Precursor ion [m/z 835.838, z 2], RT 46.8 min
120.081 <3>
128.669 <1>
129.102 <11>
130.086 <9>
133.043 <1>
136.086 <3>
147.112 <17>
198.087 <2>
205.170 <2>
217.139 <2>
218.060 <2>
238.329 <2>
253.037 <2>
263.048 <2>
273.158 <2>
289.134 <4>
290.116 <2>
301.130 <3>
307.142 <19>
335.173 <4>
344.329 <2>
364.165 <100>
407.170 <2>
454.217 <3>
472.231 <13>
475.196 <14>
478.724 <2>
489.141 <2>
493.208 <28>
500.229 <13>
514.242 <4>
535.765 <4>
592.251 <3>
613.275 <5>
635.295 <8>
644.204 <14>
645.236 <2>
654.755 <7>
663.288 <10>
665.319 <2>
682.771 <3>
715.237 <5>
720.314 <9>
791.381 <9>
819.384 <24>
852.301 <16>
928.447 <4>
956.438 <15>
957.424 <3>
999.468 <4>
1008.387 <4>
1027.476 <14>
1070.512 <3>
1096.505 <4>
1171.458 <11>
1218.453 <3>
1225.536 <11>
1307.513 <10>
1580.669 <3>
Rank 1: ASGFHYGVHAC(triox)EGC(cam)K - good
Intensity explained: 85%
Measured neutral mass: 1669.661 Da
Assigned peaks:
364.165,y_3
493.208,y_4
819.384,b_8
307.142,y_2
147.112,y_1
852.301,y_7
956.438,b_9
1027.476,b_10
475.196,y_4-H2O
644.204,y_5
500.229,b_5
472.231,a_5
1171.458,y_10
129.102,y_1-H2O
1307.513,b_12
663.288,b_6
791.381,a_8
130.086,y_1-NH3
720.314,b_7
635.295,a_6
654.755,y_11 2+
715.237,y_6
1008.387,y_9
928.447,a_9
514.242,b_10 2+
289.134,y_2-H2O
120.081,imm. F
301.130,internal HY
682.771,b_13 2+
489.141,internal HAC(triox)E
478.724,b_9 2+
290.116,y_2-NH3
198.087,b_3-H2O
218.060,internal GC(cam)
133.043,imm. C(cam)

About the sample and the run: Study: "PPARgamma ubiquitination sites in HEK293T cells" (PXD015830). The sample under study is from Homo sapiens. The study examines how the aryl hydrocarbon receptor acts as substrate receptor of the CUL4B E3 ubiquitin ligase to target PPARgamma for degradation. Gel bands of PPARgamma from HEK293T cells were analysed by LC-MS/MS to map its ubiquitination sites. Proteins were digested with trypsin. Which instrument? Q Exactive.